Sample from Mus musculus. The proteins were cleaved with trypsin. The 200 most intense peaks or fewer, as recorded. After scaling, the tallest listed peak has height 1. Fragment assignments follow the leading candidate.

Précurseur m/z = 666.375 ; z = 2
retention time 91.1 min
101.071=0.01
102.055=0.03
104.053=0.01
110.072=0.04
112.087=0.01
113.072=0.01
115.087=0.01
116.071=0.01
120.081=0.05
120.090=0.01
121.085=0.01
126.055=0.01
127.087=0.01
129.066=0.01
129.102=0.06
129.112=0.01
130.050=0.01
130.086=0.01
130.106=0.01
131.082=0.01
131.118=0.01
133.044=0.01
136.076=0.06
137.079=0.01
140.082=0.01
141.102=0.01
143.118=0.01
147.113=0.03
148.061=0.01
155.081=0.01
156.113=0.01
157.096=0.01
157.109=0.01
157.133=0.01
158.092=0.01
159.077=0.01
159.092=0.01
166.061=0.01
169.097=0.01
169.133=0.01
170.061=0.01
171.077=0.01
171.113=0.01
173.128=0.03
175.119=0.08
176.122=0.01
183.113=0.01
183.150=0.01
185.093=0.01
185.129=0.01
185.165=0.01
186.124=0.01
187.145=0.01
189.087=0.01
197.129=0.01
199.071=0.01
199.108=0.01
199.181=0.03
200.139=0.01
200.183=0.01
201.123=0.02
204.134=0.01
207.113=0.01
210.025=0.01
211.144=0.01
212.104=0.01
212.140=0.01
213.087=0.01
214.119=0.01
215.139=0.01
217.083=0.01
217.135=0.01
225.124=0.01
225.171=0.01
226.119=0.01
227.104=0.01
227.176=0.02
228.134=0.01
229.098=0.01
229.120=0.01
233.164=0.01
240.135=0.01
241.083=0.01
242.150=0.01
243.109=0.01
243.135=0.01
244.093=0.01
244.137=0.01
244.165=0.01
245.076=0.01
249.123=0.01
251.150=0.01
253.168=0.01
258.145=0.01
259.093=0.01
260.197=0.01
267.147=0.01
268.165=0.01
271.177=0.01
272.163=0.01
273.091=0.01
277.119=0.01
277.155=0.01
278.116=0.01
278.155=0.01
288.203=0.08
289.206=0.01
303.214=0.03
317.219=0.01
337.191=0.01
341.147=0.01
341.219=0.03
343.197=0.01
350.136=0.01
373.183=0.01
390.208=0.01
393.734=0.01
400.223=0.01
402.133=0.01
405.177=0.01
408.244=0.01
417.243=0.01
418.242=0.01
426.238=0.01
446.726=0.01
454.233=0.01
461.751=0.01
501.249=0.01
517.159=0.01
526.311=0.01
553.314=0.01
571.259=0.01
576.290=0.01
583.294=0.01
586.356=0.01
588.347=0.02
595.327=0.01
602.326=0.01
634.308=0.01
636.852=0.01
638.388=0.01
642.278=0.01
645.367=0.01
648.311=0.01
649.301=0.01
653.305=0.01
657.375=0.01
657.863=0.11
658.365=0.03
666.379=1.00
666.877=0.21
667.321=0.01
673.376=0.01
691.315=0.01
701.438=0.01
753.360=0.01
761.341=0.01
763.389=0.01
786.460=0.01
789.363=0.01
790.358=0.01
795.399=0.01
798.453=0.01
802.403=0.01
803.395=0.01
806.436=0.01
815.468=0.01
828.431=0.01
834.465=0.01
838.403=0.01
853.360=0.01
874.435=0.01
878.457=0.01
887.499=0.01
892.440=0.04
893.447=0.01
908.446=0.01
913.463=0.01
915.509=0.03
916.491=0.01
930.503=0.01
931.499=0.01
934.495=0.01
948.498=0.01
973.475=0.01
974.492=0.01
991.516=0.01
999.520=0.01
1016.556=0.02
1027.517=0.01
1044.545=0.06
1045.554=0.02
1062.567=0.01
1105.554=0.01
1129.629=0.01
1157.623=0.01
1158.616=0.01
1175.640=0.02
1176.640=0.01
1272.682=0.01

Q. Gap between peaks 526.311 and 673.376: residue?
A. The observed gap, 147.065, agrees with the residue mass of phenylalanine (F), 147.068.

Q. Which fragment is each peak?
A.
mz,ion
175.119,y1
288.203,y2
417.243,y3
806.436,y6
934.495,y7
991.516,y8
1062.567,y9
1175.640,y10
526.311,b5
673.376,b6
337.191,b6++
786.460,b7
393.734,b7++
915.509,b8
1044.545,b9
1157.623,b10
157.109,y1-H2O
158.092,y1-NH3
271.177,y2-NH3
400.223,y3-NH3
916.491,y7-H2O
974.492,y8-NH3
253.168,b2-NH3
1027.517,b9-NH3
129.112,a1
1016.556,a9
1129.629,a10
657.375,precursor-H2O++
657.863,precursor-NH3++
242.150,internal LAG
101.071,immonium Q
102.055,immonium E
112.087,immonium R-NH3
120.081,immonium F
121.085,immonium F 13C
176.122,y1 13C
289.206,y2 13C
658.365,precursor-NH3++ 13C
1045.554,b9 13C
1176.640,y10 13C

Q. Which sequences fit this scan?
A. {"RLAGQFLEELR": "high, 99%"}